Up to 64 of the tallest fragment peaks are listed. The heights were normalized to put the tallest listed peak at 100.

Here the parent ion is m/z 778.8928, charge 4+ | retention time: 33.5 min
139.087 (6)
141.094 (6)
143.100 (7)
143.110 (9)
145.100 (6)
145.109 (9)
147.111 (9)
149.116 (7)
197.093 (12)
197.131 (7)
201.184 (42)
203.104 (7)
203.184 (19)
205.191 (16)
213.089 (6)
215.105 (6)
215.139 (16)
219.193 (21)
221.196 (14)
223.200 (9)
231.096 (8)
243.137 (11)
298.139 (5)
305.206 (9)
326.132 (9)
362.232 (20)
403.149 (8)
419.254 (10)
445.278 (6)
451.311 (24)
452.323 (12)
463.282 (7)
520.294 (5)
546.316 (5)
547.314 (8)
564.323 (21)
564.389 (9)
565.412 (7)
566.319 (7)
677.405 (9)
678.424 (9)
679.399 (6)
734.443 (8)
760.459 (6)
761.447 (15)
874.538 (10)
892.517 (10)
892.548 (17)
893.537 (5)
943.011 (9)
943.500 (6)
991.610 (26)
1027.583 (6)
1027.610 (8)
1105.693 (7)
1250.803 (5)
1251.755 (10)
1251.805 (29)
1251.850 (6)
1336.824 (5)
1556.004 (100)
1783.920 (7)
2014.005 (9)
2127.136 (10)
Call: [+42.0106]-ATEGDVELELETETSGPERPPEK[+304.2054]PR
Certainty: tentative, 60%
Not ruled out: anything else (tentative, 40%)
Observed mass: 3111.542 Da
Explained peaks:
139.087 (6) (?)
141.094 (6) (?)
143.100 (7) (?)
143.110 (9) (?)
145.100 (6) (?)
145.109 (9) (?)
147.111 (9) (?)
149.116 (7) (?)
197.093 (12) (b2-18)
197.131 (7) (?)
201.184 (42) (?)
203.104 (7) (?)
203.184 (19) (?)
205.191 (16) (?)
213.089 (6) (?)
215.105 (6) (b2)
215.139 (16) (?)
219.193 (21) (?)
221.196 (14) (?)
223.200 (9) (?)
231.096 (8) (?)
243.137 (11) (?)
298.139 (5) (?)
305.206 (9) (?)
326.132 (9) (b3-18)
362.232 (20) (?)
403.149 (8) (?)
419.254 (10) (?)
445.278 (6) (?)
451.311 (24) (?)
452.323 (12) (?)
463.282 (7) (?)
520.294 (5) (?)
546.316 (5) (?)
547.314 (8) (?)
564.323 (21) (?)
564.389 (9) (?)
565.412 (7) (?)
566.319 (7) (?)
677.405 (9) (?)
678.424 (9) (?)
679.399 (6) (?)
734.443 (8) (?)
760.459 (6) (?)
761.447 (15) (?)
874.538 (10) (?)
892.517 (10) (?)
892.548 (17) (?)
893.537 (5) (?)
943.011 (9) (y14^2)
943.500 (6) (?)
991.610 (26) (?)
1027.583 (6) (?)
1027.610 (8) (y6)
1105.693 (7) (?)
1250.803 (5) (?)
1251.755 (10) (?)
1251.805 (29) (?)
1251.850 (6) (?)
1336.824 (5) (?)
1556.004 (100) (?)
1783.920 (7) (?)
2014.005 (9) (?)
2127.136 (10) (y16)

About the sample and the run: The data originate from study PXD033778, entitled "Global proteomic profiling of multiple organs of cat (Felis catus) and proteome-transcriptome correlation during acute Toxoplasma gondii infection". The sample originates from Felis catus. Recorded for this sample: time: 7 days post-infection. Peptides were generated by digestion with trypsin. Instrument = TripleTOF 5600.